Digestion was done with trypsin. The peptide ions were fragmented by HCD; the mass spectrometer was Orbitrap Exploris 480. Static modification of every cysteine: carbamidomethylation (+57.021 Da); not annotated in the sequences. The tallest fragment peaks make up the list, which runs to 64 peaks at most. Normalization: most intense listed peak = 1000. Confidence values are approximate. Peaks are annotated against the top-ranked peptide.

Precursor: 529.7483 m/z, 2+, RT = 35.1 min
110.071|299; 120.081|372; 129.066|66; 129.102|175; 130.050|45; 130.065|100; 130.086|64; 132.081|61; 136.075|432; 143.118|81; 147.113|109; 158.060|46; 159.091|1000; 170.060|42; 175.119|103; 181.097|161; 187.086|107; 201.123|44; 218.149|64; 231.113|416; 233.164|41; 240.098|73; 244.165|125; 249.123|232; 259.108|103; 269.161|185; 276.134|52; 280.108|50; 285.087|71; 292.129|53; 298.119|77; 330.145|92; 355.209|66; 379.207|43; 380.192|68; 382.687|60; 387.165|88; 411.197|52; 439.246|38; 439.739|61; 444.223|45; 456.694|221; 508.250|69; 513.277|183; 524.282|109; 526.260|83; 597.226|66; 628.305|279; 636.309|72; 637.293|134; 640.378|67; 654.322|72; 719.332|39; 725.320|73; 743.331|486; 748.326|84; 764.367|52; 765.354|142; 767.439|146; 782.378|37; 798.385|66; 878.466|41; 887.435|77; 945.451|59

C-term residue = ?
It is leucine or isoleucine (L/I).

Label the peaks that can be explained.
imm. H	110.071
imm. F	120.081
a2	249.123
b2-H2O	259.108
y2	269.161
y3-H2O	379.207
y3-NH3	380.192
y6-H2O++	382.687
b3-H2O	387.165
y4-H2O	508.250
y4	526.260
y5-H2O	636.309
y5-NH3	637.293
y5	654.322
y6-H2O	764.367
y6-NH3	765.354
y6	782.378

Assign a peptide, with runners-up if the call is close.
1) EFQQEQHL - 99%

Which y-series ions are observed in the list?
y2, y4, y5 and y6.

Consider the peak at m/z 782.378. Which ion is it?
m/z 782.378 represents y6, namely the last 6 residues (QQEQHL), charge 1+.